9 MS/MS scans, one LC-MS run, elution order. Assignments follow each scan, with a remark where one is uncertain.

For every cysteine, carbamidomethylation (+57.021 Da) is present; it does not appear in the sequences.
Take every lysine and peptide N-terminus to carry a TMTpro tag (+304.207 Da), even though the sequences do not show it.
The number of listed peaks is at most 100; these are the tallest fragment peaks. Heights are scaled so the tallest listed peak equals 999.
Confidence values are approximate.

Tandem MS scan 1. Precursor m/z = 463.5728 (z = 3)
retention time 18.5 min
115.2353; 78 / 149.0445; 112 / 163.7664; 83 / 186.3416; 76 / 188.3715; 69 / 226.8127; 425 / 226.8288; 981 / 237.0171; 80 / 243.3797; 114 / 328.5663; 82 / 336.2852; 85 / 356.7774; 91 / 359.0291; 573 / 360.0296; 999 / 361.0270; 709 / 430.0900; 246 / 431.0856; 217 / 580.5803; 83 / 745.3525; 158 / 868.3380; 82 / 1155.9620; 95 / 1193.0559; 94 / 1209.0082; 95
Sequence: not identified

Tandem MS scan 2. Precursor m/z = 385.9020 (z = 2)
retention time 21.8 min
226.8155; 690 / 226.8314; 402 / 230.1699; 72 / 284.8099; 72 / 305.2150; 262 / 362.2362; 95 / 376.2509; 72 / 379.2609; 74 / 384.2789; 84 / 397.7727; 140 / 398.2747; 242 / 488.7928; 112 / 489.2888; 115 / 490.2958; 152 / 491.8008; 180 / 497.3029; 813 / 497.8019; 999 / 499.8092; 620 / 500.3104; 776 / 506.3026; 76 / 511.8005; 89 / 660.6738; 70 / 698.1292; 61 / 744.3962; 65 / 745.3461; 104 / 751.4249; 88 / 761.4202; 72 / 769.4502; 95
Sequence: no peptide assigned

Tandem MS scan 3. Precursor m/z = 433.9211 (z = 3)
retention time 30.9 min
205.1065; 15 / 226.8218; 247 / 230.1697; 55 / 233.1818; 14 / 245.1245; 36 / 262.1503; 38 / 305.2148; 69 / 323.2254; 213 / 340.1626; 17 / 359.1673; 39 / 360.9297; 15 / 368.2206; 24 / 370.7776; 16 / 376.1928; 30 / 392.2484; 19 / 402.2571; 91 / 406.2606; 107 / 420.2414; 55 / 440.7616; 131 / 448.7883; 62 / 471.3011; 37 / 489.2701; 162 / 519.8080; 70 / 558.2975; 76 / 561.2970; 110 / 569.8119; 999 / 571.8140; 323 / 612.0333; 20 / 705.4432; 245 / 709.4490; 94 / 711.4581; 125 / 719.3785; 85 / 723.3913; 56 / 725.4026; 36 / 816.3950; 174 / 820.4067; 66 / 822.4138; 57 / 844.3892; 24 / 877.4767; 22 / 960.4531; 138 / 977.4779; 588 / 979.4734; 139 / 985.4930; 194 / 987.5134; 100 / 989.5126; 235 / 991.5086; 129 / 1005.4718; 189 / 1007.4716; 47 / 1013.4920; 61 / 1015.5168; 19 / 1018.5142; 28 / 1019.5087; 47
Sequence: not identified

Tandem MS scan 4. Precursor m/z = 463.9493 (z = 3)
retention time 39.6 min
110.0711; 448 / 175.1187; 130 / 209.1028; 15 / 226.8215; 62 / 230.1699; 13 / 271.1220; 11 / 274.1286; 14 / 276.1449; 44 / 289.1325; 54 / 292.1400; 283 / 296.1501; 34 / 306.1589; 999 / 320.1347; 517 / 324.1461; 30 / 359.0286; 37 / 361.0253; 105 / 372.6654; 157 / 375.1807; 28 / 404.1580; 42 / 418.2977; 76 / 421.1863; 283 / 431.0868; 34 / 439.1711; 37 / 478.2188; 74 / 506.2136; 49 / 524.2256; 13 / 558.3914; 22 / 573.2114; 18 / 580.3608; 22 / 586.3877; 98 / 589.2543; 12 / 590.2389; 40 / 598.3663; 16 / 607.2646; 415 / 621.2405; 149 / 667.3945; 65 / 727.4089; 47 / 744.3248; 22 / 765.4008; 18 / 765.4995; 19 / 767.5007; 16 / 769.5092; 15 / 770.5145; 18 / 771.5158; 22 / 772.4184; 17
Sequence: LPAHSEK (very low)
Peaks accounted for: 580.3608 (y2), 667.3945 (y3), 418.2977 (b1), 586.3877 (b3), 558.3914 (a3), 110.0711 (imm(H))

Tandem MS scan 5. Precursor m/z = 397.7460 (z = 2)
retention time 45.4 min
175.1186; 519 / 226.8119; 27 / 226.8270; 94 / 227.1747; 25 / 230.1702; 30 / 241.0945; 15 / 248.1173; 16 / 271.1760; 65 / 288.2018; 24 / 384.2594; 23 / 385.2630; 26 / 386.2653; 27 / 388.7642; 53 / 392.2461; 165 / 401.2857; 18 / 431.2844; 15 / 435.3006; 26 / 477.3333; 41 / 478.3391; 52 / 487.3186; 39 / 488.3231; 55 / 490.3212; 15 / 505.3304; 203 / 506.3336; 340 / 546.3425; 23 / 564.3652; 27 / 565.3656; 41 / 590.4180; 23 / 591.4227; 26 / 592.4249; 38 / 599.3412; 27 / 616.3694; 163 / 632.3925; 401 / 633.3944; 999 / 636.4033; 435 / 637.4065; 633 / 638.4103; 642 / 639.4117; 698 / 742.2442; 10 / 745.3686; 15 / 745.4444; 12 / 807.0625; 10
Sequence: unassigned

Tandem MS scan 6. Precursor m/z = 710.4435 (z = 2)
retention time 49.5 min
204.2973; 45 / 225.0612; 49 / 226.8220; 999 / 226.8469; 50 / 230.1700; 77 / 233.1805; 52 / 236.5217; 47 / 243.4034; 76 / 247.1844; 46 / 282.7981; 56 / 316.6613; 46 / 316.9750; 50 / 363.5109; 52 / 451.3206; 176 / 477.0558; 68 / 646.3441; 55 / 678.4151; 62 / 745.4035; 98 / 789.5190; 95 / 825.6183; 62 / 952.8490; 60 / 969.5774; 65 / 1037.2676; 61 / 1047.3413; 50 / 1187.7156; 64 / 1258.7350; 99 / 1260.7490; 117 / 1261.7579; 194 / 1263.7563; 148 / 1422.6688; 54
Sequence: no reliable match

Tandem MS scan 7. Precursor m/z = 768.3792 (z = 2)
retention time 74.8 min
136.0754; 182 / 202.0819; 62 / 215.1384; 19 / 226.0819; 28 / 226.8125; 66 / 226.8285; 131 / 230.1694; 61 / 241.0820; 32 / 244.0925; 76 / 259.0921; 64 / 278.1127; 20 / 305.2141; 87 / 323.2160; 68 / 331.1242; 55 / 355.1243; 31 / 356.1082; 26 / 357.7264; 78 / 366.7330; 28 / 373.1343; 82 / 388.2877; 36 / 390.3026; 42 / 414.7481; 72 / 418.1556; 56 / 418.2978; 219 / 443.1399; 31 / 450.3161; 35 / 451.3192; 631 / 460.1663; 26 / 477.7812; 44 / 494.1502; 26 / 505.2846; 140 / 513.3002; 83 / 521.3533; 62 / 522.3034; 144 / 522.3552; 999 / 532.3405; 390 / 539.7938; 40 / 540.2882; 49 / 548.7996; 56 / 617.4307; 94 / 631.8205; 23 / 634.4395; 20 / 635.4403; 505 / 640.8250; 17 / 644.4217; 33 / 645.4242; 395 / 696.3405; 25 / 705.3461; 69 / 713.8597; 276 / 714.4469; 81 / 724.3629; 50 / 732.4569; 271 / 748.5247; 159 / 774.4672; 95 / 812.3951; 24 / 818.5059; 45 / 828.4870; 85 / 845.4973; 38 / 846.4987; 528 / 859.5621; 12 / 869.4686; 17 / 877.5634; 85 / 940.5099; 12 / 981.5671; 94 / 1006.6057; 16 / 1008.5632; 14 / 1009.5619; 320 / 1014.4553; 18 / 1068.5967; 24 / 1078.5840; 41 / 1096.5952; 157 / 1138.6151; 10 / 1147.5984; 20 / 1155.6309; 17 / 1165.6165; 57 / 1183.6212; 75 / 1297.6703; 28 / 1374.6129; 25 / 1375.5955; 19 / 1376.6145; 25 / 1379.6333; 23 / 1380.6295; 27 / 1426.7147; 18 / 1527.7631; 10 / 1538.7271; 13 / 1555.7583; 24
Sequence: not identified
Some peaks fit a peptide that may have been co-isolated: INISNYSSNEELLAK (3+), giving 451.3192 (y1), 522.3552 (y2), 532.3405 (b2), 635.4403 (y3), 645.4242 (b3), 732.4569 (b4), 748.5247 (y4), 846.4987 (b5), 877.5634 (y5), 1006.6057 (y6), 1009.5619 (b6), 1096.5952 (b7), 1183.6212 (b8), 1297.6703 (b9), 1426.7147 (b10), 1555.7583 (b11)

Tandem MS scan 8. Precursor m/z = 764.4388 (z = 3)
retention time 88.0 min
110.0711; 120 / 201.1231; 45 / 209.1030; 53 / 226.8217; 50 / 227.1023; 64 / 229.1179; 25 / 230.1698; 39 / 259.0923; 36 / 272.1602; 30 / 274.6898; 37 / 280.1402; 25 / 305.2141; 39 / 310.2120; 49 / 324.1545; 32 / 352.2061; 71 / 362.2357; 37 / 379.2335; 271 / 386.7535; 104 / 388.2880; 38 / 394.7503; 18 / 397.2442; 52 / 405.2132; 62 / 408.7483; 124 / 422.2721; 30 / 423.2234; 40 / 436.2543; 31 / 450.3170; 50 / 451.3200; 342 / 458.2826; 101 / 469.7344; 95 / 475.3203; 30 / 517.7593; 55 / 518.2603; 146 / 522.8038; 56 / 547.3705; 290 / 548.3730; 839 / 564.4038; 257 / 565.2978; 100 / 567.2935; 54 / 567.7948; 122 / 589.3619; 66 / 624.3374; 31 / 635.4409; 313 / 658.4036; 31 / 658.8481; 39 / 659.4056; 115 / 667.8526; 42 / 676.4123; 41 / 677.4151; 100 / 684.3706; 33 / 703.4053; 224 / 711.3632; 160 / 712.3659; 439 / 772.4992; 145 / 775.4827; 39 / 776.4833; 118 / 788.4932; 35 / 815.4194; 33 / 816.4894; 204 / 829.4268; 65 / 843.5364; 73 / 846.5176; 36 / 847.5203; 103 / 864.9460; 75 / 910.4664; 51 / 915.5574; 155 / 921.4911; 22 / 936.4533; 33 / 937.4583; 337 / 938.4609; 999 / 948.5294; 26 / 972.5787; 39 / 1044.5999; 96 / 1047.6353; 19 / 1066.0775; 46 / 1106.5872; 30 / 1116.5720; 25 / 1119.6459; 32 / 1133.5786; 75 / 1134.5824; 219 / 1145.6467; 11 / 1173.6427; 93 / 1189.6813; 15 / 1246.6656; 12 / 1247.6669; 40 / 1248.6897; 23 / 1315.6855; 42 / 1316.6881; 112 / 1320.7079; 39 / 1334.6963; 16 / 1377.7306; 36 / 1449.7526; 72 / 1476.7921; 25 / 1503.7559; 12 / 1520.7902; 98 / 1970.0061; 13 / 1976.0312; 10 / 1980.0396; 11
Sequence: unidentified
Some peaks fit a peptide that may have been co-isolated: MEFPEPVISIAVEPK (3+), giving 451.3200 (y1), 548.3730 (y2), 565.2978 (b2), 677.4151 (y3), 712.3659 (b3), 776.4833 (y4), 847.5203 (y5), 938.4609 (b5), 1047.6353 (y7), 1134.5824 (b7), 1247.6669 (b8), 1334.6963 (b9)

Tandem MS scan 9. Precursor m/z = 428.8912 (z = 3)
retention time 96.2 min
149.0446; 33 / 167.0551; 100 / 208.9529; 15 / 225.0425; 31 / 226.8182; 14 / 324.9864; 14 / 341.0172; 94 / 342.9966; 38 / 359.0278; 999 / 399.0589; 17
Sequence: TMLSEM[Oxidation]PR (very low); alternatively TM[Oxidation]LSEMPR (very low)
The peaks do not settle the modification site.
Peaks accounted for for the leading candidate: none

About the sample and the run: Sample from Bdellovibrio bacteriovorus HD100. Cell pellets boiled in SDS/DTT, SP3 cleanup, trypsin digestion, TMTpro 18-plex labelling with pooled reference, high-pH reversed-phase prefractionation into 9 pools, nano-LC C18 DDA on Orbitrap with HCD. The sample: strain: HD100 and K-12 MG1655; material: cell pellet; genotype: wild type; medium: Ca/HEPES buffer. Enzyme: trypsin. The instrument in this experiment was Orbitrap Fusion Lumos.